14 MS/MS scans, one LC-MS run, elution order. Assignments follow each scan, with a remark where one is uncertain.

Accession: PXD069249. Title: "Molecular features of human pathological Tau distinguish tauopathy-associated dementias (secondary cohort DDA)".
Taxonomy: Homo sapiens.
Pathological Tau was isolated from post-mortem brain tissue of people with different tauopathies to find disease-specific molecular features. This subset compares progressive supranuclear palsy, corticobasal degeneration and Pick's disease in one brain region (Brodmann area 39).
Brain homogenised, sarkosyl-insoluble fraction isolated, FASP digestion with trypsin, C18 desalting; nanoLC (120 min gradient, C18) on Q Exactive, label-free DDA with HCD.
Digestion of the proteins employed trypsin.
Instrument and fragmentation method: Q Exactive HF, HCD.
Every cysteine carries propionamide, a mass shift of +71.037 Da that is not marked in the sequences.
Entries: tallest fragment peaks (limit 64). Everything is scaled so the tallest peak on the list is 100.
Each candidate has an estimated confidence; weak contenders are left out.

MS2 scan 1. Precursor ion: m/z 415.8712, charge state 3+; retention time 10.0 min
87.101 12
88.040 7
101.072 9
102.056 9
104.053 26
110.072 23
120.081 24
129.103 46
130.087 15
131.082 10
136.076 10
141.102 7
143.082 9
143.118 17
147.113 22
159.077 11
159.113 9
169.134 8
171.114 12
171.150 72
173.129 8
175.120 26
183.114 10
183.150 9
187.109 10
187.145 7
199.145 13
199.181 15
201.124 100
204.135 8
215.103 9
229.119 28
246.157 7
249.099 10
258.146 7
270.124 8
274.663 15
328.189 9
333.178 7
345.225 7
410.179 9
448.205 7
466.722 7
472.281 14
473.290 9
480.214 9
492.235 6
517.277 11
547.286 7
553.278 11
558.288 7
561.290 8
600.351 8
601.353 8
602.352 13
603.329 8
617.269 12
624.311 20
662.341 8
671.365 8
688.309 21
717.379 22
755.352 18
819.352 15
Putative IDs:
* VVDLMAHM[+15.9949]AS[+27.9949]K 90%
Protein's organism: Homo sapiens
Residues whose order the peaks leave open: A9-S10
Fragment matches: 147.11: y1 | 333.18: y3 | 480.21: y4 | 617.27: y5 | 688.31: y6 | 819.35: y7 | 410.18: y7++ | 466.72: y8++ | 199.15: b2 | 129.10: y1-H2O | 130.09: y1-NH3 | 553.28: y5-CH4SO | 624.31: y6-CH4SO | 755.35: y7-CH4SO | 171.15: a2 | 328.19: int. VDL | 88.04: immonium D | 104.05: immonium M | 110.07: immonium H

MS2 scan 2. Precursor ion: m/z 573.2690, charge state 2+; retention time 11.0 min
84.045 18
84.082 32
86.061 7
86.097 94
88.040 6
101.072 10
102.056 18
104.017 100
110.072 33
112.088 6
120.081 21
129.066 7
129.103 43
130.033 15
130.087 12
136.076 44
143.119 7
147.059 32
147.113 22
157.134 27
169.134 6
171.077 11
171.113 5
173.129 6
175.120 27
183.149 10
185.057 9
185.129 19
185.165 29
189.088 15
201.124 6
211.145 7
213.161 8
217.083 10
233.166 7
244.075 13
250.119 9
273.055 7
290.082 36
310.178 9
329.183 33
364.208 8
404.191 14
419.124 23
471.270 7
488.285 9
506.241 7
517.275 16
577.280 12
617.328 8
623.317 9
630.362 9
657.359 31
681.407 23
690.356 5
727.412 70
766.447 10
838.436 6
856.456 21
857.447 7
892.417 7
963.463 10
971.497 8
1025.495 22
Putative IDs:
* CDEPILS[+27.9949]NR 90%
Protein's organism: Homo sapiens
Residues whose order the peaks leave open: C1-D2, S7-N8
Fragment matches: 175.12: y1 | 404.19: y3 | 517.28: y4 | 630.36: y5 | 727.41: y6 | 364.21: y6++ | 856.46: y7 | 290.08: b2 | 419.12: b3 | 147.06: a1 | 84.05: immonium E-H2O | 86.10: immonium L/I | 88.04: immonium D | 102.06: immonium E | 112.09: immonium R-NH3

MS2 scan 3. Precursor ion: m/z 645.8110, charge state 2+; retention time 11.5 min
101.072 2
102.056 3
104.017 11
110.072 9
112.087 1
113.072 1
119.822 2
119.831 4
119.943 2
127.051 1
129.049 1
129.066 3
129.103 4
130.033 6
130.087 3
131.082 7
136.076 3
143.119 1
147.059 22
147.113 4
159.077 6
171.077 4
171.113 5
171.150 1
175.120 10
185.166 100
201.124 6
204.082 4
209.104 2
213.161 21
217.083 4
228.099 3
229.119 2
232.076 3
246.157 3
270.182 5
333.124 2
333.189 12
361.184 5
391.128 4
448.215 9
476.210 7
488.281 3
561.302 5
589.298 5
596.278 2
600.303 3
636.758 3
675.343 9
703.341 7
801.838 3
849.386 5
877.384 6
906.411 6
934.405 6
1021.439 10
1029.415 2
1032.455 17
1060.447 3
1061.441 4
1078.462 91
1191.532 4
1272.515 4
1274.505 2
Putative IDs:
* VIGS[+27.9949]GCNLDSAR 65%
* VIGSGCNLDS[+27.9949]AR 20%
The doubt is over which residue is modified.
Fragment matches (top candidate): 175.12: y1 | 246.16: y2 | 333.19: y3 | 448.22: y4 | 561.30: y5 | 675.34: y6 | 849.39: y7 | 906.41: y8 | 1021.44: y9 | 1078.46: y10 | 596.28: y11++ | 213.16: b2 | 270.18: b3 | 1060.45: y10-H2O | 1061.44: y10-NH3 | 185.17: a2 | 131.08: int. SA-CO | 143.12: int. IG-CO | 159.08: int. SA | 171.11: int. IG | 201.12: int. LD-CO | 204.08: int. GC-CO | 229.12: int. LD | 232.08: int. GC | 112.09: immonium R-NH3

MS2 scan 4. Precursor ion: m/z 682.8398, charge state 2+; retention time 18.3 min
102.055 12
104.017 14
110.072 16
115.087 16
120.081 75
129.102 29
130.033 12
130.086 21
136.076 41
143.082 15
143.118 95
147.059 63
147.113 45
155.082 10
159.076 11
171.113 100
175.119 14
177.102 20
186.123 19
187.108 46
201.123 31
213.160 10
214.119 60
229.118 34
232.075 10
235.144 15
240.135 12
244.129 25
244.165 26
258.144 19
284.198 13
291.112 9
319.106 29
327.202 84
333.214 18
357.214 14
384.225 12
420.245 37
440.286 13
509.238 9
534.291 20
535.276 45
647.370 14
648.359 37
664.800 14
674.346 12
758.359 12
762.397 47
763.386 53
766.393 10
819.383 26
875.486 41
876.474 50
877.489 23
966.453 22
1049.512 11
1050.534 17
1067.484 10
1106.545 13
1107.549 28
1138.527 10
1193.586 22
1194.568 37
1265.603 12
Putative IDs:
* VASGCLDIN[+0.9840]SSVK 98%
Protein's organism: Homo sapiens
Residues whose order the peaks leave open: S11-V12
Fragment matches: 147.11: y1 | 333.21: y3 | 420.25: y4 | 535.28: y5 | 648.36: y6 | 763.39: y7 | 876.47: y8 | 1050.53: y9 | 1107.55: y10 | 1194.57: y11 | 1265.60: y12 | 171.11: b2 | 258.14: b3 | 129.10: y1-H2O | 130.09: y1-NH3 | 240.14: b3-H2O | 143.12: a2 | 319.11: int. SGC

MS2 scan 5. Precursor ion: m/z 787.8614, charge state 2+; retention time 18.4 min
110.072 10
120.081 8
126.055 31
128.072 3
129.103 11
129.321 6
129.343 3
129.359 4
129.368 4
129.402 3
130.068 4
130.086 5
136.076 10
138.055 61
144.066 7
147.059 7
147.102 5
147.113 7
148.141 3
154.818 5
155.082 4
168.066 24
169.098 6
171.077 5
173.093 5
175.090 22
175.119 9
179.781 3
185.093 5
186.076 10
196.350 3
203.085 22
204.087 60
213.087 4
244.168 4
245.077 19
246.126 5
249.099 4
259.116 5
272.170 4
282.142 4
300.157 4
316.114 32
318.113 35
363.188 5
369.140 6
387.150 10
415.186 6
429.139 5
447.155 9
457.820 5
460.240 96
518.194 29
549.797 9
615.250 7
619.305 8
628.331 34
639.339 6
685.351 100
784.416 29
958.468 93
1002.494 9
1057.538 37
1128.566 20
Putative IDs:
* MADEAVCVGPAPTS[+27.9949]K 60%
* MADEAVCVGPAPT[+27.9949]SK 25%
The doubt is over which residue is modified.
Protein's organism: Homo sapiens
Fragment matches (top candidate): 147.11: y1 | 363.19: y3 | 460.24: y4 | 628.33: y6 | 685.35: y7 | 784.42: y8 | 958.47: y9 | 1057.54: y10 | 1128.57: y11 | 203.09: b2 | 318.11: b3 | 447.16: b4 | 518.19: b5 | 129.10: y1-H2O | 130.09: y1-NH3 | 175.09: a2 | 155.08: int. GP | 169.10: int. PA | 245.08: int. DE | 300.16: int. EAV | 316.11: int. ADE | 387.15: int. ADEA | 415.19: int. DEAV

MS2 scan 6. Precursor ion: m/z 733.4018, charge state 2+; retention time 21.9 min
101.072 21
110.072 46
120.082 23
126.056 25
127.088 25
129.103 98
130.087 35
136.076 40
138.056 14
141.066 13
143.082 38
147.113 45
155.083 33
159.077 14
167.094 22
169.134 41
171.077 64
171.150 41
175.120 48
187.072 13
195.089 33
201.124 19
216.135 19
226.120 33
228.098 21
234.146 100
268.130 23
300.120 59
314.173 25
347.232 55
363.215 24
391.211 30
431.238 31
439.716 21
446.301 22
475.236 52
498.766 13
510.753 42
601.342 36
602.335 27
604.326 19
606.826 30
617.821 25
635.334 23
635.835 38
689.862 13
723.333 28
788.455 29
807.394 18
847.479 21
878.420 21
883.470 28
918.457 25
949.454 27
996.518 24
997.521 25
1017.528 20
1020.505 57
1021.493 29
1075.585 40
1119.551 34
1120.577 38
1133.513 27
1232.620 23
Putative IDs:
* PVGHCLEAAAVLSK 90%
Protein's organism: Homo sapiens
Residues whose order the peaks leave open: P1-V2, C5-L6
Fragment matches: 147.11: y1 | 234.15: y2 | 347.23: y3 | 446.30: y4 | 788.46: y8 | 1075.59: y10 | 606.83: y11++ | 635.33: y12++ | 391.21: b4 | 807.39: b7 | 878.42: b8 | 439.72: b8++ | 949.45: b9 | 475.24: b9++ | 1020.51: b10 | 510.75: b10++ | 1119.55: b11 | 129.10: y1-H2O | 130.09: y1-NH3 | 216.14: y2-H2O | 169.13: a2 | 363.22: a4 | 314.17: int. LEA | 110.07: immonium H

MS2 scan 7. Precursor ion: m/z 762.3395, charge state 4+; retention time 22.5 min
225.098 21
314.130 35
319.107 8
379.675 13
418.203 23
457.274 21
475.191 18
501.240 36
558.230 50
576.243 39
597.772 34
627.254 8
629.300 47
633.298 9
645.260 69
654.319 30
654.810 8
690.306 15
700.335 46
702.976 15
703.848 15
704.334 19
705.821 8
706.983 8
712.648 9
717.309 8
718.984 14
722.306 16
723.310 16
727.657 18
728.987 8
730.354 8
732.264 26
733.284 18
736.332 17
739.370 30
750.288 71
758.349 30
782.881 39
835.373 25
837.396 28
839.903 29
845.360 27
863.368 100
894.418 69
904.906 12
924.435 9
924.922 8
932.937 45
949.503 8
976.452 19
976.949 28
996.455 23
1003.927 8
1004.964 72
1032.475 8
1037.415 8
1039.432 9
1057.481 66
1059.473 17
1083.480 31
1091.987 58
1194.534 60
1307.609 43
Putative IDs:
* HSSYTCICGSGENSAVLHYGHAGAPNDR via the M+1 peak 99%
Protein's organism: Homo sapiens
Residues whose order the peaks leave open: H1-S2, S3-Y4, G11-E12, G23-A24, P25-R28
Fragment matches: 501.24: y4 | 629.30: y6 | 700.34: y7 | 837.40: y8 | 894.42: y9 | 1057.48: y10 | 1194.53: y11 | 597.77: y11++ | 1307.61: y12 | 654.32: y12++ | 703.85: y13++ | 739.37: y14++ | 782.88: y15++ | 839.90: y16++ | 932.94: y18++ | 976.45: y19++ | 1004.96: y20++ | 1091.99: y21++ | 225.10: b2 | 475.19: b4 | 576.24: b5 | 750.29: b6 | 863.37: b7 | 1037.42: b8 | 730.35: y14-H2O++ | 996.46: y20-NH3++ | 1083.48: y21-NH3++ | 558.23: b5-H2O | 845.36: b7-H2O | 835.37: a7 | 319.11: int. CGS | 976.95: y19++ isotope

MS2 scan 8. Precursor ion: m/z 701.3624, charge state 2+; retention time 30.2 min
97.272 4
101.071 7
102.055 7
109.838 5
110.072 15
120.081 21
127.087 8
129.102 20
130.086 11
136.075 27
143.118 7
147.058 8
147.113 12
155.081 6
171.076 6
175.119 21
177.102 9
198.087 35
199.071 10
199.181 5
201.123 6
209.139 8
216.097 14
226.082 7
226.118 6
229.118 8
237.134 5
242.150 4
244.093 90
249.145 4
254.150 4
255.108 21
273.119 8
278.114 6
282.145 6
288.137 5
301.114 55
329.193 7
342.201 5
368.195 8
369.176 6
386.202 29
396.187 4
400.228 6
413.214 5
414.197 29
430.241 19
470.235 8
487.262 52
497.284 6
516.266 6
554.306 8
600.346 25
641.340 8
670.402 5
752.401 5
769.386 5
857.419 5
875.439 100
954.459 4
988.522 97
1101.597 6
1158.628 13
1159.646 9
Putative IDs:
* NT[+27.9949]GIICTIGPASR 70%
* [+27.9949]-NTGIICTIGPASR 15%
The doubt is over which residue is modified.
Protein's organism: Homo sapiens
Fragment matches (top candidate): 175.12: y1 | 430.24: y4 | 487.26: y5 | 600.35: y6 | 875.44: y8 | 988.52: y9 | 1101.60: y10 | 1158.63: y11 | 244.09: b2 | 301.11: b3 | 414.20: b4 | 413.21: y4-NH3 | 470.24: y5-NH3 | 226.08: b2-H2O | 396.19: b4-H2O | 216.10: a2 | 273.12: a3 | 386.20: a4 | 127.09: int. GP-CO | 155.08: int. GP | 226.12: int. GPA | 288.14: int. IC

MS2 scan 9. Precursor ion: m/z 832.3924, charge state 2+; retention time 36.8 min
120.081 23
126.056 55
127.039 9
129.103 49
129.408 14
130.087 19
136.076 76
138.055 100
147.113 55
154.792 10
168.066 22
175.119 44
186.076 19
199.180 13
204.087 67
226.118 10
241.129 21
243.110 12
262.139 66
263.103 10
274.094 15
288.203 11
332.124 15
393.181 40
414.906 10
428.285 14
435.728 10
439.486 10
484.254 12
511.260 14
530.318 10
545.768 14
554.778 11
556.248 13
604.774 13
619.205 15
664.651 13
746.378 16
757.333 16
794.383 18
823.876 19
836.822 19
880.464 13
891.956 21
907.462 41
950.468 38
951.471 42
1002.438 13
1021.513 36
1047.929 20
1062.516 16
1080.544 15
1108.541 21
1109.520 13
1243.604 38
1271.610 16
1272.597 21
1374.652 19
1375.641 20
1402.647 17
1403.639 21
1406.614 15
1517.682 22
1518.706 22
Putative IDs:
* TRPEFYLNSYMN[+0.9840]K 99%
Protein's organism: Homo sapiens
Residues whose order the peaks leave open: T1-R2, P3-E4, F5-Y6
Fragment matches: 147.11: y1 | 262.14: y2 | 393.18: y3 | 556.25: y4 | 757.33: y6 | 1406.61: y11 | 484.25: b4 | 794.38: b6 | 907.46: b7 | 1021.51: b8 | 511.26: b8++ | 1108.54: b9 | 554.78: b9++ | 1271.61: b10 | 1402.65: b11 | 1517.68: b12 | 129.10: y1-H2O | 130.09: y1-NH3 | 241.13: b2-NH3 | 545.77: b9-H2O++ | 1080.54: a9 | 1374.65: a11 | 823.88: p-NH3++ | 120.08: immonium F | 136.08: immonium Y | 1403.64: b11 isotope

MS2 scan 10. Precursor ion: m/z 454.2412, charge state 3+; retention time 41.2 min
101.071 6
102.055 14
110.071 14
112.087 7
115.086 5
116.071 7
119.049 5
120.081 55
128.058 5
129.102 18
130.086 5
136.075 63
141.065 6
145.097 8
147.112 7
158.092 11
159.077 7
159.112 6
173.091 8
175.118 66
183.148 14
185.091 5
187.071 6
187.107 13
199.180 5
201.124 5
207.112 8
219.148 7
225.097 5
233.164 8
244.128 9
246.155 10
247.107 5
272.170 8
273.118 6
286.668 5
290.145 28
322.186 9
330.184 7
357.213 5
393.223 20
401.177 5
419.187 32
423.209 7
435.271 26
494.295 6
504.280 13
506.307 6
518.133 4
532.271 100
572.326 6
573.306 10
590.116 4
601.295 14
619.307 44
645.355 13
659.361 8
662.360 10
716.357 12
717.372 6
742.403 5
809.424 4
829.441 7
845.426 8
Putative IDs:
* IFETQPLEDIR 35%
* IFETQPLEIDR 5%
The order of two neighbouring residues is in doubt.
Fragment matches (top candidate): 175.12: y1 | 532.27: y4 | 645.36: y5 | 742.40: y6 | 619.31: b5 | 716.36: b6 | 829.44: b7 | 158.09: y1-NH3 | 601.30: b5-H2O | 233.16: a2 | 101.07: immonium Q | 102.06: immonium E | 112.09: immonium R-NH3 | 120.08: immonium F

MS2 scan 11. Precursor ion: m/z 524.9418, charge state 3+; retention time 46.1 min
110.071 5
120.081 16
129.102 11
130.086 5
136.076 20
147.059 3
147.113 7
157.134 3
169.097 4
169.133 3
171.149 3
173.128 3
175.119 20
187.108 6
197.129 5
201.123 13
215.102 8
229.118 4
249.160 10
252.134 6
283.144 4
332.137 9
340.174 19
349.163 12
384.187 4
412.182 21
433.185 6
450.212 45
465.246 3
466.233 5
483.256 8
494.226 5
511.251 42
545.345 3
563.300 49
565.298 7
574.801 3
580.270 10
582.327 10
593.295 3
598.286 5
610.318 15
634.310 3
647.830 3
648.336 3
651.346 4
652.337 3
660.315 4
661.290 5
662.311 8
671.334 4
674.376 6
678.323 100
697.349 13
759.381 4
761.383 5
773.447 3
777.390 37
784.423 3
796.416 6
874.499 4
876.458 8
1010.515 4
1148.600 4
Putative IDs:
* VPTANVS[+27.9949]VVDLTCR 80%
* VPT[+27.9949]ANVSVVDLTCR 5%
The doubt is over which residue is modified.
Protein's organism: Homo sapiens
Fragment matches (top candidate): 175.12: y1 | 349.16: y2 | 450.21: y3 | 563.30: y4 | 678.32: y5 | 777.39: y6 | 876.46: y7 | 197.13: b2 | 483.26: b5 | 582.33: b6 | 697.35: b7 | 796.42: b8 | 1010.52: b10 | 332.14: y2-NH3 | 433.19: y3-NH3 | 660.32: y5-H2O | 661.29: y5-NH3 | 759.38: y6-H2O | 465.25: b5-H2O | 466.23: b5-NH3 | 565.30: b6-NH3 | 169.13: a2 | 187.11: int. VS[+27.9949]-CO | 201.12: int. DL-CO | 215.10: int. VS[+27.9949] | 229.12: int. DL | 384.19: int. PTAN | 598.29: int. PTANVS[+27.9949]

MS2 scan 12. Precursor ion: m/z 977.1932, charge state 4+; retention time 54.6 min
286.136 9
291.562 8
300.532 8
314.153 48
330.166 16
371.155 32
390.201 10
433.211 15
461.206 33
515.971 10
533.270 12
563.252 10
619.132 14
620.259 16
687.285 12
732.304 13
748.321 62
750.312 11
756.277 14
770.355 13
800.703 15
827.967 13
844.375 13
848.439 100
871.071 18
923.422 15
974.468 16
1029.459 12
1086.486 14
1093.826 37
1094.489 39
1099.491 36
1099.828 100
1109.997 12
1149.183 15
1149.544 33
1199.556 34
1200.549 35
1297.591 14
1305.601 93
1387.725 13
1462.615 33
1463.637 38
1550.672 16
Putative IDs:
* MSLEFPTGDSTQPN[+0.9840]GGLSHTGTPKPSGVQMDQPCCR via the M+2 peak 85%
Protein's organism: Homo sapiens
Residues whose order the peaks leave open: M1-E4, P6-D9, S10-Q12, P13-N14, G15-T20, G21-T22, P23-K24, P25-D31, P33-R36
Fragment matches: 620.26: y4 | 748.32: y5 | 1462.62: y12 | 844.38: y14++ | 563.25: y14+++ | 923.42: y16++ | 1199.56: y22++ | 1305.60: y24++ | 1463.64: y27++ | 1099.49: y31+++ | 461.21: b4 | 314.15: b3-H2O | 433.21: a4 | 330.17: int. SLE | 371.16: int. PTGD | 390.20: int. LEF | 1099.83: y31+++ isotope

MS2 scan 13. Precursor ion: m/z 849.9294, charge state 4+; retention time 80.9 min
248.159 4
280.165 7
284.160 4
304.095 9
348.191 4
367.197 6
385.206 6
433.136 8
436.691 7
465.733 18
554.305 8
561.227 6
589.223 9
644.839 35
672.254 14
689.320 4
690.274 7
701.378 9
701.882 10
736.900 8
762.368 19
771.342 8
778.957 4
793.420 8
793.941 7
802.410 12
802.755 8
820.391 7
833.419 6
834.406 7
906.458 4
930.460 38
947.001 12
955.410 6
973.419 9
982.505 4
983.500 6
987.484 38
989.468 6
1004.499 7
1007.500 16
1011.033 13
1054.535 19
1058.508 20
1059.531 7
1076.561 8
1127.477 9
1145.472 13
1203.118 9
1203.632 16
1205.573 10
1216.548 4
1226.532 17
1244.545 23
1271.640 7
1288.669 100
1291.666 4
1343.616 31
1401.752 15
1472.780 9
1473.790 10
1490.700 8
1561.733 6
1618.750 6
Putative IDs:
* CEEGVTVTTPSLSGAGSYLALPALTNTHHELR via the M+1 peak 90%
Protein's organism: Homo sapiens
Residues whose order the peaks leave open: C1-E2, G4-V5, V7-T9, P10-L12, G16-L19, P22-L24, N26-H28, H29-R32
Fragment matches: 554.31: y4 | 906.46: y7 | 1007.50: y8 | 1288.67: y11 | 644.84: y11++ | 1401.75: y12 | 701.38: y12++ | 1472.78: y13 | 736.90: y13++ | 947.00: y17++ | 982.51: y18++ | 1011.03: y19++ | 1054.54: y20++ | 1203.12: y23++ | 802.41: y23+++ | 304.10: b2 | 433.14: b3 | 589.22: b5 | 690.27: b6 | 1271.64: y11-NH3 | 1473.79: y29-NH3++ | 672.25: b6-H2O | 771.34: b7-H2O | 973.42: b9-H2O | 561.23: a5 | 348.19: int. YLA | 385.21: int. PSLS | 701.88: y12++ isotope

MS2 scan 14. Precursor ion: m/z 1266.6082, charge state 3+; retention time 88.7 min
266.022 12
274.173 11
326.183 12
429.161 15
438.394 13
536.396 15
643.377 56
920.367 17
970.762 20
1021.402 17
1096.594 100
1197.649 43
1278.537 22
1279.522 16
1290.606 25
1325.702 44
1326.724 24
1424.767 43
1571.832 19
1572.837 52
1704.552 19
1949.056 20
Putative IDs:
* GSETSHCFTGLSPDTDYGVTVFVQTPNLEGPGVSVK via the M+1 peak 90%
Protein's organism: Homo sapiens
Residues whose order the peaks leave open: G1-F8, G10-S12, P13-V21, P26-E29, G30-K36
Fragment matches: 643.38: y7 | 1096.59: y11 | 1197.65: y12 | 1325.70: y13 | 1424.77: y14 | 1571.83: y15 | 920.37: b8 | 1021.40: b9 | 1278.54: b12 | 429.16: int. PDTD | 1572.84: y15 isotope